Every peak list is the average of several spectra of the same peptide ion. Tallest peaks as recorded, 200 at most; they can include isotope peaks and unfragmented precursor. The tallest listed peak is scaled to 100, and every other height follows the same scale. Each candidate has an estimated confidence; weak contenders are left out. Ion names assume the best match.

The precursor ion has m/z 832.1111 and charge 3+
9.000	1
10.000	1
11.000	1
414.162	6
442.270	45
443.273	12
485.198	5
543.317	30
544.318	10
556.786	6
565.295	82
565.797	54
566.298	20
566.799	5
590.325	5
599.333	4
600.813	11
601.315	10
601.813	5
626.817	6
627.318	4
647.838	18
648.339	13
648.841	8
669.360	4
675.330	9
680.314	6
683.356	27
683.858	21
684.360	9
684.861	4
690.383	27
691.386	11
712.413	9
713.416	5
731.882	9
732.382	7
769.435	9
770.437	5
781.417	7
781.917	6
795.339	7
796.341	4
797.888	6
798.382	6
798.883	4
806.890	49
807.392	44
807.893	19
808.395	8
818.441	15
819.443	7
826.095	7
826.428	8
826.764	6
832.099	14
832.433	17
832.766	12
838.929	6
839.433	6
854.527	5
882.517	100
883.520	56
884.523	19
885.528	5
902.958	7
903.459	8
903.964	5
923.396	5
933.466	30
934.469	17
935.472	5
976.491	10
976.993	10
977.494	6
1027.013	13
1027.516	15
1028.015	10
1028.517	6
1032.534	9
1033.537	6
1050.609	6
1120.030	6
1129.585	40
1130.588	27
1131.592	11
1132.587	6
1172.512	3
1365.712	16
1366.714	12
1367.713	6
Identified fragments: 442.27: y4 | 543.32: y5 | 690.38: y6 | 818.44: y7 | 933.47: y8 | 1032.53: y9 | 1129.59: y10 | 565.30: y10^2+ | 600.81: y11^2+ | 806.89: y15^2+ | 599.33: b5 | 712.41: b6 | 769.44: b7 | 882.52: b8 | 1050.61: b10 | 590.33: b11^2+ | 647.84: b12^2+ | 1365.71: b13 | 683.36: b13^2+ | 731.88: b14^2+ | 781.42: b15^2+ | 838.93: b16^2+ | 902.96: b17^2+ | 976.49: b18^2+ | 1027.01: b19^2+ | 556.79: y10-NH3^2+ | 797.89: y15-H2O^2+ | 854.53: a8 | 826.10: parent-H2O^3+ | 832.10: parent^3+ | 443.27: y4 iso1 | 544.32: y5 iso1 | 565.80: y10^2+ iso1 | 566.30: y10^2+ iso2 | 566.80: y10^2+ iso3 | 601.32: y11^2+ iso1 | 601.81: y11^2+ iso2 | 648.34: b12^2+ iso1 | 648.84: b12^2+ iso2 | 683.86: b13^2+ iso1 | 684.36: b13^2+ iso2 | 684.86: b13^2+ iso3 | 691.39: y6 iso1 | 713.42: b6 iso1 | 732.38: b14^2+ iso1 | 770.44: b7 iso1 | 781.92: b15^2+ iso1 | 798.38: y15-H2O^2+ iso1 | 798.88: y15-H2O^2+ iso2 | 807.39: y15^2+ iso1 | 807.89: y15^2+ iso2 | 808.40: y15^2+ iso3 | 819.44: y7 iso1 | 826.43: parent-H2O^3+ iso1 | 826.76: parent-H2O^3+ iso2 | 832.43: parent^3+ iso1 | 832.77: parent^3+ iso2 | 839.43: b16^2+ iso1 | 883.52: b8 iso1 | 884.52: b8 iso2 | 885.53: b8 iso3 | 903.46: b17^2+ iso1 | 903.96: b17^2+ iso2 | 934.47: y8 iso1 | 935.47: y8 iso2 | 976.99: b18^2+ iso1 | 977.49: b18^2+ iso2 | 1027.52: b19^2+ iso1 | 1028.02: b19^2+ iso2 | 1028.52: b19^2+ iso3 | 1033.54: y9 iso1 | 1130.59: y10 iso1 | 1131.59: y10 iso2 | 1132.59: y10 iso3 | 1366.71: b13 iso1 | 1367.71: b13 iso2
Matches:
1. KLLDELGIPAEDAPVDQFTPLGR: 0.99
Molecular formula: C112H180N28O36 | Matched intensity: 95% | Backbone bonds with an ion: 14 of 22 | Residues the ladder does not order: K1-E5, P9-A10, P20-R23

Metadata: Organism of origin: Zea mays. Ion dissociation was performed by CID.